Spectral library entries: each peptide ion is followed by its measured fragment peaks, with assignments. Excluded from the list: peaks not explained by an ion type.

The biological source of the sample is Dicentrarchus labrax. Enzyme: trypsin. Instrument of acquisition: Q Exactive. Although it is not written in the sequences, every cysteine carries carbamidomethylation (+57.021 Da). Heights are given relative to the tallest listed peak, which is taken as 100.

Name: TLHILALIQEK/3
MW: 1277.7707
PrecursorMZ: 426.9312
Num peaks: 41
101.071 11 immonium Q
102.055 9 immonium E
110.072 50 immonium H
129.102 38 y1-H2O
130.086 13 y1-NH3
147.113 30 y1
157.134 9 int(LA-CO)
185.129 7 int(LA)
187.144 10 a2
197.129 17 b2-H2O
199.181 15 int(IL-CO)
215.139 6 b2
223.156 26 int(LH-CO)
227.175 7 int(IL)
240.098 18 int(QE-H2O)
242.150 22 int(IQ)
251.150 34 int(LH)
258.108 16 int(QE)
258.145 28 y2-H2O
276.156 34 y2
334.187 20 b3-H2O
352.198 100 b3
355.234 6 int(LIQ)
364.233 15 int(LHI)
371.193 8 int(IQE)
386.203 63 y3-H2O
387.187 72 y3-NH3
404.214 29 y3
435.270 6 int(HILA)
437.287 8 a4
465.282 46 b4
517.298 87 y4
550.371 7 a5
560.356 6 b5-H2O
578.366 32 b5
621.407 9 a6
630.382 25 y5
649.403 53 b6
701.419 15 y6
762.486 6 b7
814.506 6 y7
Estimated confidence: 0.99

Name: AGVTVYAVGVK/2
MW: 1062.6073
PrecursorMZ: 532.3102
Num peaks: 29
74.061 8 immonium T
84.081 12 immonium K-NH3
101.071 15 a2
129.066 18 b2
129.102 39 y1-H2O
130.086 15 y1-NH3
136.076 49 immonium Y
147.113 23 y1
200.139 7 a3
228.134 30 b3
240.134 14 int(GVT-H2O)
246.181 11 y2
258.144 13 int(GVT)
303.202 38 y3
311.171 39 b4-H2O
327.202 5 int(AVGV)
329.181 27 b4
334.175 10 int(VYA)
364.186 8 int(TVY)
391.195 14 int(YAVG)
402.270 29 y4
410.240 10 b5-H2O
435.223 12 int(TVYA)
473.307 26 y5
573.299 7 b6-H2O
636.370 100 y6
735.438 41 y7
800.424 7 b9-H2O
836.486 43 y8
Estimated confidence: 0.99